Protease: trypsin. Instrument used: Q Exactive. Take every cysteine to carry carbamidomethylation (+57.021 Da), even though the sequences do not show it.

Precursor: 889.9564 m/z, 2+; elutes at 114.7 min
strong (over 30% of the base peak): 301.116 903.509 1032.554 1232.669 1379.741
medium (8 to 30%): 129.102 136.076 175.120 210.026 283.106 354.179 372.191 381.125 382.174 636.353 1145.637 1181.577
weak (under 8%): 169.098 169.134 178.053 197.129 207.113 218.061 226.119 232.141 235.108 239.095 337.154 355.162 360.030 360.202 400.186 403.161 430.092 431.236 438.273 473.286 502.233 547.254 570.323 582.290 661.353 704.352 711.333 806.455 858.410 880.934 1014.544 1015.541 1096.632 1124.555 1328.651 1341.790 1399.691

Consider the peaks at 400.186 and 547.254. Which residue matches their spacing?
Observed difference: 147.068. Matching residue: phenylalanine (F). Residue mass: 147.068.

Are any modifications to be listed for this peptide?
Modifications to report: none.

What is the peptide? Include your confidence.
EGNVFSIEPGIYLQGR
Est. probability: 0.99
Lower-ranked matches: none close

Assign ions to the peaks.
mz,ion
175.120,y1
232.141,y2
360.202,y3
473.286,y4
636.353,y5
806.455,y7
903.509,y8
1032.554,y9
1145.637,y10
1232.669,y11
1379.741,y12
301.116,b3
400.186,b4
547.254,b5
1014.544,y9-H2O
283.106,b3-H2O
382.174,b4-H2O
858.410,b8-H2O
372.191,a4
207.113,internal FS-CO
235.108,internal FS
136.076,Y immonium
1015.541,y9-H2O isotope
Likely also present: CGYAFGDTDVIASFEK, charge 2, m/z 890.40; its peaks: b2 218.061, b3 381.125, y10 1124.555, y11 1181.577, y12 1328.651, y13 1399.691